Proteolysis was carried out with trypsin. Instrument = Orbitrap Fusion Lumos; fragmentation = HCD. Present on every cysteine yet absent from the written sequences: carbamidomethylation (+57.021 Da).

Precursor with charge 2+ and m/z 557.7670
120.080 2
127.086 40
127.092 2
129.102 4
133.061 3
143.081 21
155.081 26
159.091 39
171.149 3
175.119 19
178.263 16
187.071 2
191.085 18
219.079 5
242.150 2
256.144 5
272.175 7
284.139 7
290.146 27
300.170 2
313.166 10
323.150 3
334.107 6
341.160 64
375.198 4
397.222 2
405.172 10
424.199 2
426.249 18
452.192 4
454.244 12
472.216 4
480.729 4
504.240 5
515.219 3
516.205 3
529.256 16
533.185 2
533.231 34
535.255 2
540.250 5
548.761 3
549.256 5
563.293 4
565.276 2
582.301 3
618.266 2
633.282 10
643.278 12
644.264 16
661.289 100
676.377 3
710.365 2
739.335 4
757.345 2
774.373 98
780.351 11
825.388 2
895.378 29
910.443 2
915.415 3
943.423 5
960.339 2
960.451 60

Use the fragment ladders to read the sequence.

A precursor at m/z 557.7670 with charge 2+ means a neutral mass of 1113.519 Da.

y series, read from the C-terminus, beginning at water plus a proton (19.018):
y1 175.119: +156.101 = R
y2 290.146: +115.027 = D
y3 405.172: +115.026 = D
y4 533.231: +128.059 = Q
y5 661.289: +128.058 = Q
y6 774.373: +113.084 = L/I
y7 960.451: +186.078 = W
The last y ion falls 154.08 short of MH+, which corresponds to a gap that could be G + P

b series, reading in from the N-terminus, initial value a proton (1.007):
b2 155.081: +154.074 = a gap that could be G + P
b3 341.160: +186.079 = W
b4 454.244: +113.084 = L/I
b5 582.301: +128.057 = Q
b6 710.365: +128.064 = Q
b7 825.388: +115.023 = D
MH+ minus water minus the last b ion: 271.13 = a gap that could be D + R

Partial sequence: <154.074>WLQQDDR. Mass does not tell L from I, so L stands for either.

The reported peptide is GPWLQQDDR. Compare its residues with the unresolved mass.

Gap 154.074 -> GP (154.074)
The whole peptide comes to 1113.520 Da, against 1113.519 measured.

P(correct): 0.99
Fragment assignments:
175.119  y1
290.146  y2
405.172  y3
533.231  y4
661.289  y5
774.373  y6
960.451  y7
480.729  y7^2
529.256  y8^2
155.081  b2
341.160  b3
454.244  b4
582.301  b5
710.365  b6
825.388  b7
515.219  y4-H2O
516.205  y4-NH3
643.278  y5-H2O
644.264  y5-NH3
757.345  y6-NH3
943.423  y7-NH3
472.216  y7-NH3^2
323.150  b3-H2O
565.276  b5-NH3
127.086  a2
313.166  a3
426.249  a4
548.761  p-H2O^2
549.256  p-NH3^2
242.150  internal-LQ
256.144  internal-PW-CO
272.175  internal-WL-CO
284.139  internal-PW
300.170  internal-WL
397.222  internal-PWL
159.091  imm W
Likely also present: SMDFEEAER [z=2] - b2 219.079, b3 334.107, y3 375.198, y4 504.240, y5 633.282, y6 780.351, y7 895.378